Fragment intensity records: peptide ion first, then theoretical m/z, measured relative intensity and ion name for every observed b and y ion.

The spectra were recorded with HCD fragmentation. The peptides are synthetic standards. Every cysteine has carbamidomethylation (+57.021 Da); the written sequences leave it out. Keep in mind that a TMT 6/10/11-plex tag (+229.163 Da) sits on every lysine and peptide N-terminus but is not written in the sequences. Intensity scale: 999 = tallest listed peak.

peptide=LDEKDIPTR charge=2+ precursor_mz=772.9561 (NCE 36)
175.119	170	y1
276.167	10	y2
343.254	60	b1
373.219	190	y3
458.281	170	b2
479.798	40	y6 2+
486.303	999	y4
530.308	220	b5 2+
544.319	170	y7 2+
586.850	70	b6 2+
601.330	30	y5
601.833	30	y8 2+
635.376	20	b7 2+
685.900	40	b8 2+
944.582	40	b4
958.588	40	y6
1059.609	709	b5
1087.631	100	y7
1172.693	80	b6
1202.658	60	y8

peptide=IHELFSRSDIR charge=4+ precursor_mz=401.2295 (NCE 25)
175.119	110	y1
240.660	519	b2 2+
288.203	999	y2
294.159	30	y7 3+
305.182	480	b3 2+
323.685	10	y5 2+
331.854	20	y8 3+
343.254	430	b1
361.724	140	b4 2+
367.201	150	y6 2+
371.552	20	b7 3+
403.230	30	y3
420.555	70	y10 3+
435.258	20	b5 2+
438.905	290	b9 3+
440.735	539	y7 2+
476.600	10	b10 3+
478.774	10	b6 2+
480.313	460	b2
490.262	40	y4
497.277	599	y8 2+
561.799	589	y9 2+
609.356	160	b3
630.328	20	y10 2+
646.363	10	y5
657.854	20	b9 2+
722.440	20	b4

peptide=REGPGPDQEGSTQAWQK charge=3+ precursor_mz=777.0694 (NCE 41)
286.671	20	b3 2+
335.198	20	b4 2+
363.708	50	b5 2+
376.276	529	y1
386.271	80	b1
412.235	40	b6 2+
469.748	999	b7 2+
504.334	519	y2
515.314	60	b2
533.778	130	b8 2+
572.335	40	b3
598.299	140	b9 2+
626.810	100	b10 2+
670.326	90	b11 2+
690.414	340	y3
720.849	70	b12 2+
726.410	40	b5
761.451	260	y4
784.879	130	b13 2+
820.397	40	b14 2+
823.462	20	b6
889.509	50	y5
938.489	190	b7
990.557	30	y6
1066.548	20	b8
1077.589	20	y7
1134.610	20	y8
1195.590	20	b9

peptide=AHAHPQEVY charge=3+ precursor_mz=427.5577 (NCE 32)
182.081	500	y1
219.637	20	b2 2+
281.150	30	y2
301.207	40	b1
323.685	350	b4 2+
372.211	90	b5 2+
436.240	729	b6 2+
438.266	160	b2
500.762	939	b7 2+
509.303	450	b3
550.296	60	b8 2+
646.362	999	b4

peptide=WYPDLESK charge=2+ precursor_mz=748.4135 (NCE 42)
376.276	240	y1
416.250	999	b1
459.261	10	y6 2+
463.308	450	y2
579.313	270	b2
592.350	150	y3
705.434	290	y4
791.393	190	b4
820.461	70	y5
904.477	20	b5
917.514	330	y6
1033.519	20	b6
1080.578	100	y7

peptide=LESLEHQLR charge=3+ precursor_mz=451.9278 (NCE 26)
175.119	182	y1
277.164	999	y4 2+
288.203	182	y2
341.685	182	y5 2+
416.262	636	y3
441.743	182	y7 2+
469.761	272	b6 2+
472.297	272	b2
533.790	182	b7 2+
553.320	818	y4
559.329	726	b3
672.413	636	b4
682.363	363	y5
801.456	636	b5

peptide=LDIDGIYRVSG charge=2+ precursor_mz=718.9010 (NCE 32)
163.071	30	y2
262.140	20	y3
343.254	110	b1
418.241	20	y4
458.281	390	b2
571.365	60	b3
581.304	30	y5
588.335	260	b8 2+
637.869	50	b9 2+
681.385	80	b10 2+
686.392	749	b4
694.388	20	y6
743.414	150	b5
751.410	999	y7
856.498	300	b6
866.437	90	y8
979.521	300	y9
1019.561	60	b7
1094.548	160	y10

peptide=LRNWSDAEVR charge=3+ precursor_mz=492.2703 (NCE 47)
175.119	999	y1
250.181	220	b2 2+
274.187	949	y2
307.203	80	b3 2+
343.254	200	b1
400.242	10	b4 2+
403.230	50	y3
443.758	40	b5 2+
474.267	300	y4
499.355	30	b2
501.272	589	b6 2+
536.790	40	b7 2+
589.294	80	y5
613.398	10	b3
676.326	90	y6
862.405	20	y7
976.448	20	y8
1001.537	40	b6

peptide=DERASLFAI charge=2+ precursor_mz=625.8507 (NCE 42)
132.102	575	y1
203.139	545	y2
345.197	893	b1
350.207	61	y3
351.193	91	b4 2+
394.709	772	b5 2+
451.251	575	b6 2+
474.240	257	b2
524.785	878	b7 2+
560.303	333	b8 2+
630.341	61	b3
701.378	30	b4
777.462	166	y7
788.410	151	b5
901.494	166	b6
906.504	999	y8
1048.562	136	b7

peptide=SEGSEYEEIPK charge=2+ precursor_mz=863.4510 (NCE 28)
317.202	60	b1
376.276	50	y1
446.245	130	b2
473.328	999	y2
503.266	40	b3
586.413	110	y3
590.298	50	b4
715.455	70	y4
719.341	120	b5
844.498	50	y5
882.404	50	b6
1007.561	60	y6
1011.447	70	b7
1136.604	10	y7
1140.489	200	b8
1253.573	210	b9
1280.657	20	y9

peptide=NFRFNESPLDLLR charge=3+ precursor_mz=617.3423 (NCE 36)
175.119	999	y1
288.203	70	y2
324.195	80	b3 2+
344.213	70	b1
363.729	60	y6 2+
397.729	20	b4 2+
401.287	470	y3
454.751	40	b5 2+
491.282	90	b2
516.314	100	y4
519.272	140	b6 2+
562.788	140	b7 2+
629.398	70	y5
667.856	100	b9 2+
725.370	939	b10 2+
726.451	130	y6
781.912	150	b11 2+
813.483	140	y7
838.454	70	b12 2+